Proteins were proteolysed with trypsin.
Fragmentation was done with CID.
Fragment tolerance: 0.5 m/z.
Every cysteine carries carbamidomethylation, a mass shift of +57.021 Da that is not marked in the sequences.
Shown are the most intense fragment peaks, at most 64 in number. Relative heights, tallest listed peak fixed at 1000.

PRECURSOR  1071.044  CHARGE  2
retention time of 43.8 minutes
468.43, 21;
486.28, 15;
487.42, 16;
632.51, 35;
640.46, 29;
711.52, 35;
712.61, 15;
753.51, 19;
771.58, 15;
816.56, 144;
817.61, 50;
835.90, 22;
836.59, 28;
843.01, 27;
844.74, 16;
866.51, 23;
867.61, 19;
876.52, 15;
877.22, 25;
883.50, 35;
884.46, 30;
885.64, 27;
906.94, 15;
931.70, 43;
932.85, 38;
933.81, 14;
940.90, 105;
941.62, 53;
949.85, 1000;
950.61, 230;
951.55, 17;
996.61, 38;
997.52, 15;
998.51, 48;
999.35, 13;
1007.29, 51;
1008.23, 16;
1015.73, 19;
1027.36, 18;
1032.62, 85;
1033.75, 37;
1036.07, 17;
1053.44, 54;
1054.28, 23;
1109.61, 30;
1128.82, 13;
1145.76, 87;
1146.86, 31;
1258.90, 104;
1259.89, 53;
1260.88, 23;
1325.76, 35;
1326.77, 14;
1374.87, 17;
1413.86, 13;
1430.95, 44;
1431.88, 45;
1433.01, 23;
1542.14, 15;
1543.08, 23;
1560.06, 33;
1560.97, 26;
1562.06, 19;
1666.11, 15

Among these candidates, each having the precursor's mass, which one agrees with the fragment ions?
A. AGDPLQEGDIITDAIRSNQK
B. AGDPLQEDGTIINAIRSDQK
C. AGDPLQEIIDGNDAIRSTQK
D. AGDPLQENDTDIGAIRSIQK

A - AGDPLQEGDIITDAIRSNQK.

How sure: 99%
What each peak is:
632.51: y5+
816.56: y7+
931.70: y8+
1032.62: y9+
1145.76: y10+
1258.90: y11+
1430.95: y13+
1560.06: y14+
949.85: y17++
1007.29: y18++
711.52: b7+
883.50: b9+
996.61: b10+
1109.61: b11+
1325.76: b13+
940.90: y17-H2O++
866.51: b9-NH3+
712.61: b7+ iso1
817.61: y7+ iso1
997.52: b10+ iso1
1033.75: y9+ iso1
1146.86: y10+ iso1
1259.89: y11+ iso1
1326.77: b13+ iso1
1431.88: y13+ iso1
1560.97: y14+ iso1